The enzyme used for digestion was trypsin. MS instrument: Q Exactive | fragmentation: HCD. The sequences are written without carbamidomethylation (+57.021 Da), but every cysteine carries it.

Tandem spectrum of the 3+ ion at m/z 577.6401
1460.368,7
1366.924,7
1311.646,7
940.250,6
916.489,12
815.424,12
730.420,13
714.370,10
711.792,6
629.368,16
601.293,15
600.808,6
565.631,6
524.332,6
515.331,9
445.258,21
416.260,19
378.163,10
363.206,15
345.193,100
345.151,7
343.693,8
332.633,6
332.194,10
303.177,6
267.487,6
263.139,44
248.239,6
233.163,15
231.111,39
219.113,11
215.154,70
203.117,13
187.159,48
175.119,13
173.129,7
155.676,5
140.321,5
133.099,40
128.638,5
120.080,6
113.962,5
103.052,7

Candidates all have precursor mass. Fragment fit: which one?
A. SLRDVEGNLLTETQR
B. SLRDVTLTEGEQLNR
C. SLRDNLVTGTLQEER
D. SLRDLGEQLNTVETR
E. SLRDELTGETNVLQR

It is E, SLRDELTGETNVLQR. Count of matched b and y ions: 2 for A, 1 for B, 2 for C, 1 for D and 10 for E.

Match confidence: high
Assigned peaks:
| m/z | ion |
|---|---|
| 416.260 | y3 |
| 629.368 | y5 |
| 601.293 | b5 |
| 175.119 | y1 |
| 730.420 | y6 |
| 815.424 | b7 |
| 916.489 | y8 |
| 714.370 | b6 |
| 515.331 | y4 |
| 173.129 | a2 |
| 303.177 | y2 |